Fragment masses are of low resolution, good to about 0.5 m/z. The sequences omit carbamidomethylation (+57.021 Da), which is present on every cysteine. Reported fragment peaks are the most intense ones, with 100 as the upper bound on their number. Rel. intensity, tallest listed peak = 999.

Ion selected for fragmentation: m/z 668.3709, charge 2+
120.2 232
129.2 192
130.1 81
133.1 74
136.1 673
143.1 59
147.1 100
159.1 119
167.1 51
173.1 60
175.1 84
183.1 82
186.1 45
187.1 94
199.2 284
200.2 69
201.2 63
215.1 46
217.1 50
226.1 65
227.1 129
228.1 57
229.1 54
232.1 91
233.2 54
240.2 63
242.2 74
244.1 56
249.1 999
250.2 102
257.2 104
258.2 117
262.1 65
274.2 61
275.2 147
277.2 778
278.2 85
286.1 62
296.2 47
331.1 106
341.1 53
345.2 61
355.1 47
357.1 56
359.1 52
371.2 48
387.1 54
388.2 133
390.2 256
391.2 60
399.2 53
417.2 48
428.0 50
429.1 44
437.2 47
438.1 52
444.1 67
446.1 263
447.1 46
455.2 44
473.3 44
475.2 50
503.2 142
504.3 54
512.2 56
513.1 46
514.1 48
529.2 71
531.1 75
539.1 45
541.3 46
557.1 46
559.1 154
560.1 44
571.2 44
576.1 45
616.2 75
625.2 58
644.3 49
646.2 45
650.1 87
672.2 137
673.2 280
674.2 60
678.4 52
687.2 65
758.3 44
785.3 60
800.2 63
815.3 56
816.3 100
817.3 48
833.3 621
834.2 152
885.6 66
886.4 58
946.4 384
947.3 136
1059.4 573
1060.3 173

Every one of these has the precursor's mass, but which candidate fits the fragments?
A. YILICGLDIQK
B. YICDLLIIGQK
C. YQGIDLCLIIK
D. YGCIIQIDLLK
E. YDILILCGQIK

A; YILICGLDIQK. b and y ions matched to peaks: 13 for A, 5 for B, 3 for C, 1 for D and 3 for E.

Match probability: 0.99
Assigned peaks:
y1 147.1
y2 275.2
y3 388.2
y6 673.2
y7 833.3
y8 946.4
y9 1059.4
b2 277.2
b3 390.2
y2-H2O 257.2
y2-NH3 258.2
y3-NH3 371.2
a2 249.1
a4 475.2
y4 or b4 503.2
b3 M+1 391.2
y6 M+1 674.2
y7 M+1 834.2
y8 M+1 947.3
y9 M+1 1060.3